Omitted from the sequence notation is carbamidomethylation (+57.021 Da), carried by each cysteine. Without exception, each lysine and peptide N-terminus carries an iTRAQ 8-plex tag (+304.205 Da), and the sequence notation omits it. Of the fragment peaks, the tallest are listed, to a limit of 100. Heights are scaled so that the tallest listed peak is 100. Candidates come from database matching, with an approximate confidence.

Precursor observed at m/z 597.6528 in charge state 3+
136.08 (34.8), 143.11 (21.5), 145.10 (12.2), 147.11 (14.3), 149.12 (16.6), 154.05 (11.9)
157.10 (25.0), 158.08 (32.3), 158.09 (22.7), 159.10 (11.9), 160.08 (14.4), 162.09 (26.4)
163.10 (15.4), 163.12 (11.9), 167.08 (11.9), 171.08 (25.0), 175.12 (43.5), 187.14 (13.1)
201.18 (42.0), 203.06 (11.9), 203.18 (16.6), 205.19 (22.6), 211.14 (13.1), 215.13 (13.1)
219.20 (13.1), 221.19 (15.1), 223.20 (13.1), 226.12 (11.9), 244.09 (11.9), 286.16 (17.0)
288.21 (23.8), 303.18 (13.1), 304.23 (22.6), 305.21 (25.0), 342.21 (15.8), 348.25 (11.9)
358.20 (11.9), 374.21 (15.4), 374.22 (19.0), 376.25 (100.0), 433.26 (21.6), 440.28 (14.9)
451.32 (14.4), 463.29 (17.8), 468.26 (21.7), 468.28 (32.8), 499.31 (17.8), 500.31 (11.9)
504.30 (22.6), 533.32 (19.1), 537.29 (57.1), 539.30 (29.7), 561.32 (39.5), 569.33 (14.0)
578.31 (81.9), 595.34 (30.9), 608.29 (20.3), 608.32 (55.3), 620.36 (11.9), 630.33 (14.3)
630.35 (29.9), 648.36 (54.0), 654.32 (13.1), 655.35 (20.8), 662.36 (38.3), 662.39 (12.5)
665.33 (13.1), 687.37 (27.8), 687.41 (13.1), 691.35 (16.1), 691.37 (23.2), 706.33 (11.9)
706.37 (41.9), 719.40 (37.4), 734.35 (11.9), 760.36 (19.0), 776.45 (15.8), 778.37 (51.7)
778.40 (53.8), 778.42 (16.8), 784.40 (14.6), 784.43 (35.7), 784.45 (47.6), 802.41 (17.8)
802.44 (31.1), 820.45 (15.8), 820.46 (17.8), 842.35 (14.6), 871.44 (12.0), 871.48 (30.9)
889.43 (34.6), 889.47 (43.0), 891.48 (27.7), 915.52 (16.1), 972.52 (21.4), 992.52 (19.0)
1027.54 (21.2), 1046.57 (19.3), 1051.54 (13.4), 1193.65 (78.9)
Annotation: y1-NH3 158.09, y1 175.12, a1 348.25, b1 376.25, b2 463.29, b3 578.31, y7 687.37, b4 706.37, y8 784.43, b5-NH3 802.41, y9 871.48, y10 972.52
Best candidate: ASDQLTSPSTPLGGR (firm)
Modifications: only the fixed ones | Elemental formula: C68[13C]7H127N22[15N]O27 | Precursor mass error: -6.2 ppm | Explained intensity: 19% | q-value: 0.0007 | Protein: TBC1 domain family member 9B (TBC1D9B, A0ABI7ZFV4) | Protein's organism: Felis catus | Neutral mass: 1789.937 Da

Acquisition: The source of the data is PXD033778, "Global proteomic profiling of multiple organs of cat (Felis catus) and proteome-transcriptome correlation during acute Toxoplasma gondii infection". This one is from Felis catus. Sample conditions: time: 7 days post-infection. The protein sample was treated with trypsin for digestion. Measurements were performed with TripleTOF 5600 as the instrument.